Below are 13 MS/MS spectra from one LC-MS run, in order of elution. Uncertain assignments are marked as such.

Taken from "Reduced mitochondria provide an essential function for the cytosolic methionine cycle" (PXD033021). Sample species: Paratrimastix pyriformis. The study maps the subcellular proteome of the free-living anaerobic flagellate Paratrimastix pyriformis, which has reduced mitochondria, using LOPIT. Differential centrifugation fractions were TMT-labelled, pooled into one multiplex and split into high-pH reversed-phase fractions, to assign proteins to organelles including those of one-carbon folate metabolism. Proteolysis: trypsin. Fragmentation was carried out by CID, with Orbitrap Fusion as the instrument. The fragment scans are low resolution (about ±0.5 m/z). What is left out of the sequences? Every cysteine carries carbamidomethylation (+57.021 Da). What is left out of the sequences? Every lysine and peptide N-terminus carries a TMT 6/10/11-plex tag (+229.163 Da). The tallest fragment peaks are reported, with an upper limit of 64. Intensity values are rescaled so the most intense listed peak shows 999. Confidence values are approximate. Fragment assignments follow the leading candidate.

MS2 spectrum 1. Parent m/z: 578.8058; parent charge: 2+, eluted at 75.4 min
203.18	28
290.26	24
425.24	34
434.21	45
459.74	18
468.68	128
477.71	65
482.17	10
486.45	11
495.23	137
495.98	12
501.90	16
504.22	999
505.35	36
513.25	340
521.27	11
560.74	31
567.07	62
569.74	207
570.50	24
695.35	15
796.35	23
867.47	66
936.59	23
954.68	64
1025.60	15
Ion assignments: y2 (203.18), y3 (290.26), b4 (695.35), b5 (796.35), b6 (867.47), b7 (954.68), b8 (1025.60), b2-NH3 (504.22), b7-H2O (936.59), precursor-H2O^2 (569.74), b2-NH3 13C (505.35)
Leading candidate: YQSSTASAL
Conf.: almost certain, 99%
Theoretical neutral mass: 1155.5975 Da; Backbone bonds with an ion: 5 of 8; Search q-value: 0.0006; Source protein: 40S ribosomal protein S13 (PAPYR_401, A0ABQ8V238); Position in protein: 141-149; Measured neutral mass: 1155.597 Da

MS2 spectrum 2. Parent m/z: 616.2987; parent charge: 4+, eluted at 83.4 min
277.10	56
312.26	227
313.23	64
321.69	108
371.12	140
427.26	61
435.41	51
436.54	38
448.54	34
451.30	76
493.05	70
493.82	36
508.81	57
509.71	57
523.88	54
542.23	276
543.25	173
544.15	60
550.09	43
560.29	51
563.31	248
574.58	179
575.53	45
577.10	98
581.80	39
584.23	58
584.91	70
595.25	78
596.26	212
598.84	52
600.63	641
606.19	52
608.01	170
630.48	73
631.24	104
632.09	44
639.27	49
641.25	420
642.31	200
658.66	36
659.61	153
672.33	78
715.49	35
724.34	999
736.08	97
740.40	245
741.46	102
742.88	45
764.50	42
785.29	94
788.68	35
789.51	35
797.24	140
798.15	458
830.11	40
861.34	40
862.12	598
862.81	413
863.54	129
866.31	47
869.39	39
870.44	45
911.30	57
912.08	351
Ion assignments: y2 (312.26), y3 (427.26), y4 (542.23), y5 (641.25), y6 (740.40), y7 (869.39), b5 (870.44), b7^2 (574.58), b8^2 (631.24), b9^2 (659.61), b10^2 (724.34), b12^2 (862.12), y13^2 or b11^2 (797.24), y5 13C (642.31), y6 13C (741.46)
Leading candidate: VM[Oxidation]QQ[Deamidated]HNYIGEFEVVDDHR
Conf.: about even, 40%
Alternative assignments: VM[Oxidation]Q[Deamidated]QHNYIGEFEVVDDHR - less likely, 35%; VM[Oxidation]QQHN[Deamidated]YIGEFEVVDDHR - less likely, 25%
Too few site-determining ions to place the modification firmly.
Source protein: 40S ribosomal protein S15a (PAPYR_7489, A0ABQ8UJZ8); Position in protein: 40-57; Measured neutral mass: 2461.166 Da

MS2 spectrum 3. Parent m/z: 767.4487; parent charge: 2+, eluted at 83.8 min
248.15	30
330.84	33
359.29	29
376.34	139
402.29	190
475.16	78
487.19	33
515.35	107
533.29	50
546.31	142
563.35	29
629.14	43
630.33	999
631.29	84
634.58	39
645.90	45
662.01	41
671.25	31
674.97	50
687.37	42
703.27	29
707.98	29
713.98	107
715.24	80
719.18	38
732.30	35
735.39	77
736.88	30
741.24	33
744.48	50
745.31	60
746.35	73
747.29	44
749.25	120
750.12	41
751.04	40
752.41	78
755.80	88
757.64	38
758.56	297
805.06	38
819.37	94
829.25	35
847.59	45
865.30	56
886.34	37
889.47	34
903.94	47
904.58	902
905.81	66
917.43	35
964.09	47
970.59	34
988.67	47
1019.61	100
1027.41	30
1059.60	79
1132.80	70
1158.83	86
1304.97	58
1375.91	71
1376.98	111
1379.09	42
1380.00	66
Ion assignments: y1 (376.34), y3 (546.31), y6 (847.59), y7 (904.58), y8 (1019.61), y9 (1132.80), b2 (402.29), b3 (515.35), b4 (630.33), b5 (687.37), b7 (889.47), b8 (988.67), b9 (1059.60), b10 (1158.83), y1-NH3 (359.29), b8-H2O (970.59), precursor-H2O^2 (758.56), b4 13C (631.29)
Leading candidate: GDLN[Deamidated]GTTVAVK
Conf.: almost certain, 99%
Theoretical neutral mass: 1532.8816 Da; Backbone bonds with an ion: 8 of 10; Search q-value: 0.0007; Measured neutral mass: 1532.883 Da

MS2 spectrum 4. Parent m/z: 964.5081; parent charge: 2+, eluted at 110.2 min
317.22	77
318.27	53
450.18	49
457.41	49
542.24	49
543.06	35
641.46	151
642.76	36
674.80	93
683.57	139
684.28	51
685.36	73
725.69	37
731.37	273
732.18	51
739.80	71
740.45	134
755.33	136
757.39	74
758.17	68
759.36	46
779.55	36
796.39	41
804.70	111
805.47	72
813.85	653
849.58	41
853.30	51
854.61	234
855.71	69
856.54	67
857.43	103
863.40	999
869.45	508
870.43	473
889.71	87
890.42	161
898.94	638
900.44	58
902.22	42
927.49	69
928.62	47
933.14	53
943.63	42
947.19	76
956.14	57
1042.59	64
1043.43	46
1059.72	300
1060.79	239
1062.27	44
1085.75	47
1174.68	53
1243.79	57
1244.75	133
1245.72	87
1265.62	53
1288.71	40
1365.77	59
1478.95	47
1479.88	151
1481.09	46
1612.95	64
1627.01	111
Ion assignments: y4 (450.18), y10 (1059.72), b1 (317.22), b3 (542.24), b4 (641.46), b5 (755.33), b6 (869.45), b11 (1365.77), b12 (1478.95), y10-NH3 (1042.59), y10-NH3 13C (1043.43), y10 13C (1060.79)
Leading candidate: SPQVNNPPSNTLFVAN
Conf.: highly likely, 90%
Theoretical neutral mass: 1927.0002 Da; Backbone bonds with an ion: 7 of 15; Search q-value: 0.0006; Source protein: Nucleolin S homeolog (PAPYR_8034, A0ABQ8UBH7); Position in protein: 253-268; Measured neutral mass: 1927.002 Da

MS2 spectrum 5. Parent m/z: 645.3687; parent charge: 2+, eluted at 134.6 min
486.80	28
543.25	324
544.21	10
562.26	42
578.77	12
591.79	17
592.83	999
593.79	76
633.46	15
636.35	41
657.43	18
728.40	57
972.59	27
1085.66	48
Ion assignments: y5 (562.26), b4 (657.43), b5 (728.40), b7 (972.59), b8 (1085.66), precursor-H2O^2 (636.35)
Leading candidate: LQGEAPFLVS
Conf.: highly likely, 90%
Theoretical neutral mass: 1288.7230 Da; Backbone bonds with an ion: 4 of 9; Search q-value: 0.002; Source protein: Ribosome production factor 1 (PAPYR_6219, A0ABQ8UI52); Position in protein: 1447-1456; Measured neutral mass: 1288.723 Da

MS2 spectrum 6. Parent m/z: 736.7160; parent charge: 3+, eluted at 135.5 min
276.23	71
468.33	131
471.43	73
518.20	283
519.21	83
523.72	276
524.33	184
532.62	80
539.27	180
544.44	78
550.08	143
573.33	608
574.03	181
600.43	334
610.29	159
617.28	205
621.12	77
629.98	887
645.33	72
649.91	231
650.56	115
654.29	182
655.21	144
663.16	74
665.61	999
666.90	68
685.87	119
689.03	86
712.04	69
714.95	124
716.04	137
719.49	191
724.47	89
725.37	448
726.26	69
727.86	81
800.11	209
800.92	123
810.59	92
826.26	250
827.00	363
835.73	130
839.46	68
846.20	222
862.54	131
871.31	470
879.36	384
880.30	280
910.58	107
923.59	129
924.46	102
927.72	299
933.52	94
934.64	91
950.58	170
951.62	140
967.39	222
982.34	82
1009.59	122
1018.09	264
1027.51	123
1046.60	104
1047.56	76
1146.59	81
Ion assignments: y2 (276.23), y4 (518.20), y5 (617.28), y7 (879.36), y8 (950.58), y9^2 (532.62), b8 (1046.60), b9^2 (573.33), b10^2 (629.98), b11^2 (665.61), b14^2 (846.20), y4 13C (519.21), y7 13C (880.30), b8 13C (1047.56)
Leading candidate: NQN[Deamidated]GGTMIVLAFDVNQTR
Conf.: about even, 60%
Alternative assignments: N[Deamidated]QNGGTMIVLAFDVNQTR - less likely, 20%; NQ[Deamidated]NGGTMIVLAFDVNQTR - less likely, 5%
Too few site-determining ions to place the modification firmly.
Source protein: Cytoplasmic dynein 2 heavy chain 1 (PAPYR_7168, A0ABQ8UDJ7); Position in protein: 42-59; Measured neutral mass: 2207.126 Da

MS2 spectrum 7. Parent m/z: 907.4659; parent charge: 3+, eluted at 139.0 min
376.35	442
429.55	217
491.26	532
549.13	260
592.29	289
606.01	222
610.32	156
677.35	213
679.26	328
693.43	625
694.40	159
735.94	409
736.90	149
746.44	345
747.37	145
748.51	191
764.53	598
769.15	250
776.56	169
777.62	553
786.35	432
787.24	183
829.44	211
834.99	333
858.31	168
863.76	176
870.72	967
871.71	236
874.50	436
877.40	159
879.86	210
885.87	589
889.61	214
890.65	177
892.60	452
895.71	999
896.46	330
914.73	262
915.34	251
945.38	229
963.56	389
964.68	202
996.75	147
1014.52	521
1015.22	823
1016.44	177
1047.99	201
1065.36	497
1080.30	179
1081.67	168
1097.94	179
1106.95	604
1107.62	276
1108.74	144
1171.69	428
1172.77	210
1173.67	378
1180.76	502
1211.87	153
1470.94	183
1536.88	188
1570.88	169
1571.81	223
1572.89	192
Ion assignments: y1 (376.35), y2 (491.26), y3 (592.29), y4 (693.43), y5 (764.53), y6 (892.60), y7 (963.56), y16^2 (1097.94), b8 (1171.69), b9^2 (679.26), b10 (1470.94), b10^2 (735.94), b11 (1571.81), b12^2 (879.86), b13^2 (915.34), b15^2 (1014.52), b16^2 (1065.36), b6-H2O (896.46), b11-H2O^2 (777.62), b12-H2O^2 (870.72), b5 or b11^2 (786.35), y4 13C (694.40), y7 13C (964.68), b8 13C (1172.77), b11 13C (1572.89)
Leading candidate: QAPEMQQEWLTWAQATTDK
Conf.: almost certain, 99%
Theoretical neutral mass: 2719.3681 Da; Backbone bonds with an ion: 12 of 18; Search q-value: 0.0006; Source protein: Uncharacterized protein (PAPYR_6508, A0ABQ8UHC5); Position in protein: 273-291; Measured neutral mass: 2719.376 Da

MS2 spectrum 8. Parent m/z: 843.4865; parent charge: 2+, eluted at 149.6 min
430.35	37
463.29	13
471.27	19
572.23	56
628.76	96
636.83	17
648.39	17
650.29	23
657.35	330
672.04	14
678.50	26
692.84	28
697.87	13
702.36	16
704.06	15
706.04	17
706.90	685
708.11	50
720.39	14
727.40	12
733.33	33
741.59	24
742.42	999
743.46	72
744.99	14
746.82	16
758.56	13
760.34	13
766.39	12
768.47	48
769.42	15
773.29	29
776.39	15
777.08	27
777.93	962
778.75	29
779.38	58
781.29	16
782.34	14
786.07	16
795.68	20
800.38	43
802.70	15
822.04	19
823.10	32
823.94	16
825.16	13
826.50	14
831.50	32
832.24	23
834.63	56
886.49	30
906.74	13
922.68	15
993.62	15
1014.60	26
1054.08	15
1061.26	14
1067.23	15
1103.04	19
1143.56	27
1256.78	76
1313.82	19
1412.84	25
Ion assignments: y5 (430.35), y8 (800.38), b6 (773.29), b7 (886.49), b8 (1014.60), b9 (1143.56), b10 (1256.78), b10^2 (628.76), b12 (1412.84), precursor-H2O^2 (834.63)
Leading candidate: QLGSSAIQELGVAAL
Conf.: highly likely, 90%
Theoretical neutral mass: 1684.9562 Da; Backbone bonds with an ion: 6 of 14; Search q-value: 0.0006; Source protein: WD-40 repeat protein (PAPYR_7682, A0ABQ8UCF2); Position in protein: 412-426; Measured neutral mass: 1684.958 Da

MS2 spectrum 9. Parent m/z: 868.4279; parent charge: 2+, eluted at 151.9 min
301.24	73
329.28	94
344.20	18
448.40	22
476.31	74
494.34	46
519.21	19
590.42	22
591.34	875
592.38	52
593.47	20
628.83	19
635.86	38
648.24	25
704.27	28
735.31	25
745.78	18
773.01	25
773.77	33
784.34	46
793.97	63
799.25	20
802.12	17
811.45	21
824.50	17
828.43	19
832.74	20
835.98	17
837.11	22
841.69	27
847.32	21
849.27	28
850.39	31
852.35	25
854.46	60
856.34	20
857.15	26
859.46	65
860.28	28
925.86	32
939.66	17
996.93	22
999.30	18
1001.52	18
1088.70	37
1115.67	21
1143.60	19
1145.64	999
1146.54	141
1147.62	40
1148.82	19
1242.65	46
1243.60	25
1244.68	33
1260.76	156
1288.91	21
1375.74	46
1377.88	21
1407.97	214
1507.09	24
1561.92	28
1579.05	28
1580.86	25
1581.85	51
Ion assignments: y9 (1088.70), y10 (1145.64), y11 (1260.76), y12 (1407.97), b1 (329.28), b2 (476.31), b3 (591.34), b4 (648.24), b5 (735.31), b9 (1143.60), b10 (1244.68), b11 (1375.74), b12 (1561.92), y11-H2O (1242.65), a1 (301.24), a2 (448.40), a9 (1115.67), precursor-H2O^2 (859.46), b3 13C (592.38), y10 13C (1146.54)
Leading candidate: VFN[Deamidated]GSFGGFTMWR
Conf.: highly likely, 95%
Theoretical neutral mass: 1734.8391 Da; Backbone bonds with an ion: 9 of 12; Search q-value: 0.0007; Source protein: Ribosome biogenesis protein BRX1 (PAPYR_2940, A0ABQ8USL6); Position in protein: 205-217; Measured neutral mass: 1734.841 Da

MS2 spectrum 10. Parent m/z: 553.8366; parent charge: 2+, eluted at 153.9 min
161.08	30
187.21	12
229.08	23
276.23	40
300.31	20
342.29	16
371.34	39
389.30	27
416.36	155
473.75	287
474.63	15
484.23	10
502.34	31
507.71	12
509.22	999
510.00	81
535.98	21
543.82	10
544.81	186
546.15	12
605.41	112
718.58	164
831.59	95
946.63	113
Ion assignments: y2 (161.08), y3 (276.23), y4 (389.30), y5 (502.34), b3 (605.41), b4 (718.58), b5 (831.59), b6 (946.63), y4-H2O (371.34), precursor-H2O^2 (544.81)
Leading candidate: YLVLLDAA
Conf.: almost certain, 99%
Theoretical neutral mass: 1105.6586 Da; Backbone bonds with an ion: 4 of 7; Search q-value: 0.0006; Source protein: Molybdenum cofactor sulfurase (PAPYR_1951, A0ABQ8USH1); Position in protein: 330-337; Measured neutral mass: 1105.659 Da

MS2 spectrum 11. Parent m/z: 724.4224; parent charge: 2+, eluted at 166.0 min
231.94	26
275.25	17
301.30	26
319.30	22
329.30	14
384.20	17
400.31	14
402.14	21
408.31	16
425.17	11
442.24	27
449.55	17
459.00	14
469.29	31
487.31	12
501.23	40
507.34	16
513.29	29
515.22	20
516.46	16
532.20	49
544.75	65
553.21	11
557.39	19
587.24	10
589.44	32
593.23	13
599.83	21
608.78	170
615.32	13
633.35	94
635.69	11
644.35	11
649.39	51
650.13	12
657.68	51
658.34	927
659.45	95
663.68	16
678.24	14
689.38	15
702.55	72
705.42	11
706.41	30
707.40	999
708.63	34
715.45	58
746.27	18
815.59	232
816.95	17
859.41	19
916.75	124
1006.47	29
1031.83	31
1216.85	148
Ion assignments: y2 (231.94), y5 (532.20), y6 (633.35), y9 (1006.47), b2 (442.24), b3 (589.44), b4 (702.55), b5 (815.59), b6 (916.75), b7 (1031.83), b9 (1216.85), a1 (301.30), precursor-H2O^2 (715.45)
Leading candidate: VIFLLTDGQVN
Conf.: almost certain, 99%
Theoretical neutral mass: 1446.8285 Da; Backbone bonds with an ion: 7 of 10; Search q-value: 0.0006; Source protein: Vault protein inter-alpha-trypsin domain (PAPYR_5583, A0ABQ8ULP1); Position in protein: 372-382; Measured neutral mass: 1446.830 Da

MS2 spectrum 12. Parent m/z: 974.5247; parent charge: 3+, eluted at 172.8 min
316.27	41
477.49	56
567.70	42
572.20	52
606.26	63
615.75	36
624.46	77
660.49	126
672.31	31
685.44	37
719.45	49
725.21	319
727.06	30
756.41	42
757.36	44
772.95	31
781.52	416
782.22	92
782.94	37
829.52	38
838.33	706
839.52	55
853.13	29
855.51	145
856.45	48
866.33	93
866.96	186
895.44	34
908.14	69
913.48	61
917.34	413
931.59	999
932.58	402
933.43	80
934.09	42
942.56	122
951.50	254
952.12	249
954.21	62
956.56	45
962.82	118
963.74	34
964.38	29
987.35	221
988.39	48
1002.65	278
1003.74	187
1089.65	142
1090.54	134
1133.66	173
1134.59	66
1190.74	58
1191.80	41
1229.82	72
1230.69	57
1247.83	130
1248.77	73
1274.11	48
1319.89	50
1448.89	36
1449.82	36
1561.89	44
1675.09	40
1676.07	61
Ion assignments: y2 (477.49), y4 (719.45), y6 (931.59), y7 (1002.65), y8 (1089.65), y9 (1190.74), y10 (1247.83), y10^2 (624.46), b5 (685.44), b6 (756.41), b7 (855.51), b9 (1133.66), b10^2 (660.49), b11 (1448.89), b11^2 (725.21), b12 (1561.89), b12^2 (781.52), b13 (1675.09), b13^2 (838.33), b14^2 (866.96), b15^2 (917.34), y6-H2O (913.48), b15-H2O^2 (908.14), b16-H2O^2 (951.50), b17-H2O^2 (987.35), a2 (316.27), a8 (942.56), b7 13C (856.45), y6 13C (932.58), y7 13C (1003.74), b9 13C (1134.59), y9 13C (1191.80), y10 13C (1248.77), b11 13C (1449.82)
Leading candidate: GGVELAVDYWELIGTSAPDLETK
Conf.: almost certain, 99%
Theoretical neutral mass: 2920.5476 Da; Backbone bonds with an ion: 14 of 22; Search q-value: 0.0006; Source protein: asparagine--tRNA ligase (PAPYR_7293, A0ABQ8UDE5); Position in protein: 188-210; Measured neutral mass: 2920.552 Da

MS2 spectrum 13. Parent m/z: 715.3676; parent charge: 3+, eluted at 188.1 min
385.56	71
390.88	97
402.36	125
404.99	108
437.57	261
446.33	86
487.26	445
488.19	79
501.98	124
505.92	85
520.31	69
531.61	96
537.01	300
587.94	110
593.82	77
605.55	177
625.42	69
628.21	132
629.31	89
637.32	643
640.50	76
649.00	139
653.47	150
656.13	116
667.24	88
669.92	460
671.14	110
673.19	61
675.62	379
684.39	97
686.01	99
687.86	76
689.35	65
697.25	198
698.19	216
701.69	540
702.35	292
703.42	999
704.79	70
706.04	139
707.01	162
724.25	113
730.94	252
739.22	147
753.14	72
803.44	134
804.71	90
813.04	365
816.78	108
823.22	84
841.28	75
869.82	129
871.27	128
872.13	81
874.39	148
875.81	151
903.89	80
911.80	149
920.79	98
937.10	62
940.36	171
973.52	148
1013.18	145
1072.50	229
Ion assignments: y6 (520.31), y7 (667.24), y8 (724.25), y9 (871.27), b2 (446.33), b5 (803.44), b6 (874.39), b7 (973.52), b7^2 (487.26), b9^2 (593.82), b10^2 (637.32), b13^2 (813.04), b15^2 (869.82), b18^2 (1013.18), b11-H2O^2 (701.69), y11 or b8 (1072.50), y9 13C (872.13)
Leading candidate: TDPLFAVVNSFGFGGTNAT
Conf.: highly likely, 90%
Theoretical neutral mass: 2143.0789 Da; Backbone bonds with an ion: 11 of 18; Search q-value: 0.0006; Source protein: Highly reducing polyketide synthase sdnO (PAPYR_8743, A0ABQ8UFG9); Position in protein: 456-474; Measured neutral mass: 2143.081 Da